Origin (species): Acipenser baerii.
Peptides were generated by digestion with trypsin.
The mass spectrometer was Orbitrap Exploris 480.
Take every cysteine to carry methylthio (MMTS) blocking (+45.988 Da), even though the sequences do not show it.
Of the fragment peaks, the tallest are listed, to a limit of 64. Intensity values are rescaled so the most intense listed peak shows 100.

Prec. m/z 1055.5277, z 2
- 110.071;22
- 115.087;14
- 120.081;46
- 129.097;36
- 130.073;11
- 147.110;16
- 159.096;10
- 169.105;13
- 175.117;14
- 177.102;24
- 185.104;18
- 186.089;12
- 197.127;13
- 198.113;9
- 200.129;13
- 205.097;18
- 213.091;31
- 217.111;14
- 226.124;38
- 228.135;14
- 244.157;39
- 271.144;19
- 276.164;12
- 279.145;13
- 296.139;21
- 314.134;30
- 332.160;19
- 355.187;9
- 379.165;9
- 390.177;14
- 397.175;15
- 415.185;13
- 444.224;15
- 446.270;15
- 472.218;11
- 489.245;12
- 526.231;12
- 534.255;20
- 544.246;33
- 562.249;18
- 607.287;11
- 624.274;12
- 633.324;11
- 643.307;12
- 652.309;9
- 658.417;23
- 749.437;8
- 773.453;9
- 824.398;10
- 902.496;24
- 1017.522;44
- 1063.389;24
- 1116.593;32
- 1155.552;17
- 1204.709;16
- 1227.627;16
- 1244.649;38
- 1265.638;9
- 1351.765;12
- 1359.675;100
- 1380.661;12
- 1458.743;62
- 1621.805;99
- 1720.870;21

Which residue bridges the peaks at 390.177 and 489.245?
With a residue mass of 99.068, valine (V) matches the gap of 99.068.

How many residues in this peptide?
Peptide length = 19 residues.

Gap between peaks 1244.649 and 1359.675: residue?
The gap amounts to 115.026; the matching residue is aspartate (D) at residue mass 115.027.

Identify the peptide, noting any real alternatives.
GFGQVYVDQVDEDIVAVTR
Estimated probability: 0.99

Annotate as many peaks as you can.
175.117 y1, 276.164 y2, 446.270 y4, 773.453 y7, 902.496 y8, 1017.522 y9, 1116.593 y10, 1244.649 y11, 1359.675 y12, 1458.743 y13, 1621.805 y14, 1720.870 y15, 205.097 b2, 390.177 b4, 489.245 b5, 652.309 b6, 1227.627 y11-NH3, 472.218 b5-NH3, 177.102 a2, 228.135 int QV, 120.081 imm(F)